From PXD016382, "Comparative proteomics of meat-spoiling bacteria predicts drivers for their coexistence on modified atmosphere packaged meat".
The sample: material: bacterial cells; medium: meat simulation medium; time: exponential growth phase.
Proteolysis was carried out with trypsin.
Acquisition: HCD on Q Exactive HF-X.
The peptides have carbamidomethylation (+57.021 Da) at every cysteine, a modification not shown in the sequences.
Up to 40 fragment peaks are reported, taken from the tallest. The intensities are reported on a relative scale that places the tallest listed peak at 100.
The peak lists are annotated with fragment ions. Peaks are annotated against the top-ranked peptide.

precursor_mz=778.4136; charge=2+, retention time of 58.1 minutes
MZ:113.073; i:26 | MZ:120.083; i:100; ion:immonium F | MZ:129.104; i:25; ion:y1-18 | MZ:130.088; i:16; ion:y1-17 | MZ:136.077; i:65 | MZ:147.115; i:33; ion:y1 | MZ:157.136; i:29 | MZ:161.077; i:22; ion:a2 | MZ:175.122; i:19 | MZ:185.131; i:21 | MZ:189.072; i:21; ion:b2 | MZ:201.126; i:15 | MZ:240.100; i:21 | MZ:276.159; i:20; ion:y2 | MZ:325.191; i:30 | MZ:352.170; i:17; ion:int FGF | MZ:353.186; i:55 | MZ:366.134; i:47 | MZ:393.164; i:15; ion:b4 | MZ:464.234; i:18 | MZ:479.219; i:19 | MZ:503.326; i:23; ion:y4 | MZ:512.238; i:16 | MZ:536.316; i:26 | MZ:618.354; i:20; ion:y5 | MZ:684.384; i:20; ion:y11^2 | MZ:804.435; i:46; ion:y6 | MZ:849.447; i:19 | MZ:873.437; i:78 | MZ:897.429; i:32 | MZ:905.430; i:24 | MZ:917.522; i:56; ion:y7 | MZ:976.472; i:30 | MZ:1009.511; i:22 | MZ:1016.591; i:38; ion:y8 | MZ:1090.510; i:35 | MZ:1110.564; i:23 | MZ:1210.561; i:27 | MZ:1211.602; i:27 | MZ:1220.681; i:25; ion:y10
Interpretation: GMFGFVIWDKVEK
Estimated confidence: near certain, 99%
Modifications: none; Calculated monoisotopic mass: 1554.7905 Da; Precursor error: +14.2 ppm; Intensity explained: 41%; Cleavages seen: 10 of 12; Source protein: asparagine synthase (glutamine-hydrolyzing) (asnB, A0AAW9JPU1); Protein positions: 124-136; Precursor neutral mass: 1554.813 Da; Stretches of unproven order: G1-M2, K10-V11